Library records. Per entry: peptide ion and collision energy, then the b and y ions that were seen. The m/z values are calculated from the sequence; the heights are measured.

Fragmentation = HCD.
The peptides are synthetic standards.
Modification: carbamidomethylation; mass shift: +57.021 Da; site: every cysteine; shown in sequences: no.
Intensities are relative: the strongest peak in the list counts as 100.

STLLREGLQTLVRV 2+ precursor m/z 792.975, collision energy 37
189.087 67 b2+
274.187 33 y2+
302.171 56 b3+
373.256 11 y3+
486.340 11 y4+
550.309 33 b10++
571.356 44 b5+
587.388 22 y5+
700.399 22 b6+
715.446 22 y6+
734.436 78 b13++
757.420 11 b7+
828.530 11 y7+
870.504 33 b8+
885.552 89 y8+
998.563 44 b9+
1014.594 100 y9+
1099.611 44 b10+
1212.695 33 b11+
1283.779 22 y11+
1311.763 22 b12+

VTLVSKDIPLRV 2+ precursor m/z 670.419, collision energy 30
201.123 25 b2+
314.207 30 b3+
413.276 15 b4+
464.285 20 y8++
484.324 50 y4+
500.308 5 b5+
513.819 35 y9++
570.361 60 y10++
597.408 50 y5+
611.880 15 b11++
620.885 85 y11++
712.435 50 y6+
743.430 20 b7+
840.530 25 y7+
856.514 10 b8+
927.562 100 y8+
1026.631 35 y9+
1139.715 15 y10+

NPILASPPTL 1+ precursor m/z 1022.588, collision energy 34
212.103 9 b2+
233.150 4 y2+
325.187 31 b3+
330.202 17 y3+
427.255 100 y4+
438.271 13 b4+
509.308 9 b5+
514.287 5 y5+
596.340 3 b6+